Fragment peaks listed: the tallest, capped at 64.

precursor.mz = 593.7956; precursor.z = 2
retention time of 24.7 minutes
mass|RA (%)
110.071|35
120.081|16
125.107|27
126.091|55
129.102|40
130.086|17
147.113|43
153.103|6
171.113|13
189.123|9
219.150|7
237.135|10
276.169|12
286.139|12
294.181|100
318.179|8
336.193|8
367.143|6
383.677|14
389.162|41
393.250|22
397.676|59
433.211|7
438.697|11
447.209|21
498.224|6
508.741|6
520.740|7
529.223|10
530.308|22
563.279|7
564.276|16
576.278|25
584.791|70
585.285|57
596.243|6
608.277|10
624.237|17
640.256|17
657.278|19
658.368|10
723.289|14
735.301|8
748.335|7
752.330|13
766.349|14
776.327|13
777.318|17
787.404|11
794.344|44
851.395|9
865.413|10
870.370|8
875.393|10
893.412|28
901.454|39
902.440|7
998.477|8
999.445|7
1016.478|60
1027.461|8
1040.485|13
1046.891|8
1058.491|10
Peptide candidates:
* (ac)-KDNEQHVFK - confident
Intensity explained: 74%; Protein: Complement factor B (CFB, P00751); Location: 446-454; Organism: Homo sapiens; Precursor neutral mass: 1185.577 Da
Marked peaks: [(147.113, "y1"), (294.181, "y2"), (393.250, "y3"), (530.308, "y4"), (658.368, "y5"), (787.404, "y6"), (901.454, "y7"), (1016.478, "y8"), (508.741, "y8 2+"), (171.113, "b1"), (286.139, "b2"), (529.223, "b4"), (657.278, "b5"), (794.344, "b6"), (397.676, "b6 2+"), (893.412, "b7"), (447.209, "b7 2+"), (1040.485, "b8"), (520.740, "b8 2+"), (129.102, "y1-H2O"), (130.086, "y1-NH3"), (276.169, "y2-H2O"), (998.477, "y8-H2O"), (999.445, "y8-NH3"), (640.256, "b5-NH3"), (776.327, "b6-H2O"), (777.318, "b6-NH3"), (389.162, "b6-NH3 2+"), (875.393, "b7-H2O"), (438.697, "b7-NH3 2+"), (766.349, "a6"), (865.413, "a7"), (584.791, "parent-H2O 2+"), (585.285, "parent-NH3 2+"), (237.135, "int(HV)"), (110.071, "immonium H"), (120.081, "immonium F")]

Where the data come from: organism=Homo sapiens. Digest: trypsin. Fragmentation method: HCD.